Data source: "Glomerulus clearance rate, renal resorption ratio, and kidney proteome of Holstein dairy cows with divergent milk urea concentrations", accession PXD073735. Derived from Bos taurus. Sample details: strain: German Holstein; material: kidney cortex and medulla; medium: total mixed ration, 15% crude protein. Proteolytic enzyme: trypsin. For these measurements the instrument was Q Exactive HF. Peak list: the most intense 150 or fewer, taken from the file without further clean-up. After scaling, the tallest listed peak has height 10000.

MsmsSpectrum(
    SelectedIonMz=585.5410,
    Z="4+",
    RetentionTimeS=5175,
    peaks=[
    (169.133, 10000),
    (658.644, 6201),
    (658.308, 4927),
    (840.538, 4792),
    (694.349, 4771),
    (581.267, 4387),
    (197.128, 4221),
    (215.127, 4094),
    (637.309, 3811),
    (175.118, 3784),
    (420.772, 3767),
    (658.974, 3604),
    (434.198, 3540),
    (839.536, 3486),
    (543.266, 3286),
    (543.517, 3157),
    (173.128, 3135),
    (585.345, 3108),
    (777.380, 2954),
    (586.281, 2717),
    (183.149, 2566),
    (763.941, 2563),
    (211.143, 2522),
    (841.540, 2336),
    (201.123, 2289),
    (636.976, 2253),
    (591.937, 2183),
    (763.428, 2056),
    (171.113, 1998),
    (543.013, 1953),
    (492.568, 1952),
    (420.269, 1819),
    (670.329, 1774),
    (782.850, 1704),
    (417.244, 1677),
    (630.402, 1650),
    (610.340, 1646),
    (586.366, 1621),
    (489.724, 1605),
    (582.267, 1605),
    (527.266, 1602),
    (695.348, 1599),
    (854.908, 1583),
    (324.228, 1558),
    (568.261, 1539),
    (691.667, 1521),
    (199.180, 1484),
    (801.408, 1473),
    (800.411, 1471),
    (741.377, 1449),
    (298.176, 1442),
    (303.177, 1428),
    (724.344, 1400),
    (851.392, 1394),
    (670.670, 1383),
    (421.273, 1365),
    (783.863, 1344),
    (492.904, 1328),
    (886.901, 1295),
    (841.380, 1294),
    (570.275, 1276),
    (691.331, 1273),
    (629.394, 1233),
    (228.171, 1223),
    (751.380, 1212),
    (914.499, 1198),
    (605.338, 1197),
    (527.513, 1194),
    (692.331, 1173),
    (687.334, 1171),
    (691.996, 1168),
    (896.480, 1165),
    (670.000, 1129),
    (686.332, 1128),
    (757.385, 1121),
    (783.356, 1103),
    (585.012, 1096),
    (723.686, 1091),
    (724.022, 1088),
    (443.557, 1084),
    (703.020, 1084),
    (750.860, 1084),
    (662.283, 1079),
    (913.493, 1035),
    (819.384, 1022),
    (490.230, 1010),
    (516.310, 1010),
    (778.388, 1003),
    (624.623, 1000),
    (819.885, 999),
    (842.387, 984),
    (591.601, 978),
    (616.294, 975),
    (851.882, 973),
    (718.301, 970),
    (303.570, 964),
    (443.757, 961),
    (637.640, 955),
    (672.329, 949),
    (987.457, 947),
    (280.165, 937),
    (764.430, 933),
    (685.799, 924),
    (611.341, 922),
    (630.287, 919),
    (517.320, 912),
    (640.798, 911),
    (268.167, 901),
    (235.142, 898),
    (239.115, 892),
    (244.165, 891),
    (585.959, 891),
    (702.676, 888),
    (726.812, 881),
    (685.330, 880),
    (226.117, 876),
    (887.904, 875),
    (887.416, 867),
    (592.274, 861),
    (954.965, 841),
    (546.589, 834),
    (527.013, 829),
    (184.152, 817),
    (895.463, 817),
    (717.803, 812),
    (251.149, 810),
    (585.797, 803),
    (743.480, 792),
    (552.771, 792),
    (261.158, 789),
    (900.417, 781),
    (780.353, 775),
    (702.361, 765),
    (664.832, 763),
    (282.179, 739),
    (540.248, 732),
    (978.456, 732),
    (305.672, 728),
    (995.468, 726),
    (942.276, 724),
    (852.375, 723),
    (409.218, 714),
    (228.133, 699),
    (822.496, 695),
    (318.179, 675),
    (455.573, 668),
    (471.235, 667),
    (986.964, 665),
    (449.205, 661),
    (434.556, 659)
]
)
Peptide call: GLPVTVAHLQDETHM[Oxidation]LFGSDR (99%)
Modifications: oxidation on M15 | Chemical formula: C101H159N29O33S | Theoretical neutral mass: 2338.1376 Da | Precursor error: -1.1 ppm | Backbone bonds with an ion: 15 of 20 | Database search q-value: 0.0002 | Source protein: Glutathione S-transferase kappa (GSTK1, A0AAA9TW47) | Protein positions: 182-202 | Observed mass: 2338.135 Da | Order not shown by the fragments: G1-L2, L9-Q10, D11-E12, G18-D20
Ion assignments: 175.118 -> y1, 434.198 -> y4, 581.267 -> y5, 694.349 -> y6, 841.380 -> y7, 978.456 -> y8, 489.724 -> y8++, 540.248 -> y9++, 662.283 -> y11++, 782.850 -> y13++, 851.392 -> y14++, 886.901 -> y15++, 591.601 -> y15+++, 624.623 -> y16+++, 986.964 -> y17++, 658.308 -> y17+++, 691.331 -> y18+++, 723.686 -> y19+++, 543.013 -> y19++++, 171.113 -> b2, 268.167 -> b3, 777.380 -> y7-CH4SO, 630.287 -> y11-CH4SO++, 717.803 -> y12-NH3++, 750.860 -> y13-CH4SO++, 819.384 -> y14-CH4SO++, 854.908 -> y15-CH4SO++, 954.965 -> y17-CH4SO++, 741.377 -> b14-NH3++, 280.165 -> int(PVT-H2O), 298.176 -> int(PVT), 318.179 -> int(LFG), 409.218 -> int(TVAH), 605.338 -> int(PVTVAH), 490.230 -> y8++ iso1, 543.266 -> y19++++ iso1, 543.517 -> y19++++ iso2, 582.267 -> y5 iso1, 658.644 -> y17+++ iso1, 658.974 -> y17+++ iso2, 691.667 -> y18+++ iso1, 691.996 -> y18+++ iso2, 692.331 -> y18+++ iso3, 695.348 -> y6 iso1, 718.301 -> y12-NH3++ iso1, 724.022 -> y19+++ iso1, 778.388 -> y7-CH4SO iso1, 783.356 -> y13++ iso1, 783.863 -> y13++ iso2, 819.885 -> y14-CH4SO++ iso1, 842.387 -> y7 iso1, 987.457 -> y17++ iso1